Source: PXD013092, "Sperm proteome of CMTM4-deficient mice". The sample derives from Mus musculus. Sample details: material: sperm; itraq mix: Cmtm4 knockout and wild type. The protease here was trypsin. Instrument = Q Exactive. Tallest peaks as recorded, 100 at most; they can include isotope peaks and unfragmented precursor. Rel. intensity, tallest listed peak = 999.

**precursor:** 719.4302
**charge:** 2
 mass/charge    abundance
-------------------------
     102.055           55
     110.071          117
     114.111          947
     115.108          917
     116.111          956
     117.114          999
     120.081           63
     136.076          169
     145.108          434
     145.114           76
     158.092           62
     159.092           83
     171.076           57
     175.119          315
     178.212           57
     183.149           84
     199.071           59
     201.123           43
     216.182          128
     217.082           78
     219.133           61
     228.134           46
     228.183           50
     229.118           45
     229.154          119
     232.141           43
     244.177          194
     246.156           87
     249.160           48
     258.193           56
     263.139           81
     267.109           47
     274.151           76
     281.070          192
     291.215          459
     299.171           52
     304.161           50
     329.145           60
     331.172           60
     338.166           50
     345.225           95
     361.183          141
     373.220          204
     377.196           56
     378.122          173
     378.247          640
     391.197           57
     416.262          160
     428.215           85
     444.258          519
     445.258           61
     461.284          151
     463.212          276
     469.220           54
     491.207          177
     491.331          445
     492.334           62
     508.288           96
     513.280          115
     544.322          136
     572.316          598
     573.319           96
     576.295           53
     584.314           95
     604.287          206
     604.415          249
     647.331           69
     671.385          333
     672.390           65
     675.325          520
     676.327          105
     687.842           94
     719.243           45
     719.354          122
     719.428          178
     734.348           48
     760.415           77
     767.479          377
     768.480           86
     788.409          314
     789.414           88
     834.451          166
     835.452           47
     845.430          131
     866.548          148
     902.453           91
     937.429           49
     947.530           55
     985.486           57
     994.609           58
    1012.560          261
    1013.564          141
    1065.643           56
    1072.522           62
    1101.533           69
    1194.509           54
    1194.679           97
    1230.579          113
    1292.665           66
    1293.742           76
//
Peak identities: 102.06: immonium E; 114.11: reporter ion; 115.11: reporter ion; 116.11: reporter ion; 117.11: reporter ion; 136.08: immonium Y; 145.11: cleaved tag; 201.12: int. LS; 216.18: a1; 228.13: int. QV; 244.18: b1; 263.14: int. VY; 291.22: y1; 299.17: int. AQV; 329.15: int. EAQ; 345.23: a2; 373.22: b2; 378.25: y2; 391.20: int. QVY; 416.26: a3; 428.22: int. EAQV; 444.26: b3; 445.26: b3 isotope; 491.33: y3; 492.33: y3 isotope; 544.32: a4; 572.32: b4; 573.32: b4 isotope; 604.42: y4; 671.39: b5; 672.39: b5 isotope; 719.43: parent++; 767.48: y5; 768.48: y5 isotope; 834.45: b6; 835.45: b6 isotope; 866.55: y6; 947.53: b7; 994.61: y7; 1065.64: y8; 1194.68: y9
Proposed sequence: (itraq4)-VEAQVYILSK(itraq4), probability 0.99
Molecular formula: C61[13C]6H112N14[15N]2O18; Calculated mass: 1436.8483 Da; Error: -1.7 ppm; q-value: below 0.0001; Protein's organism: Mus musculus; Precursor neutral mass: 1436.846 Da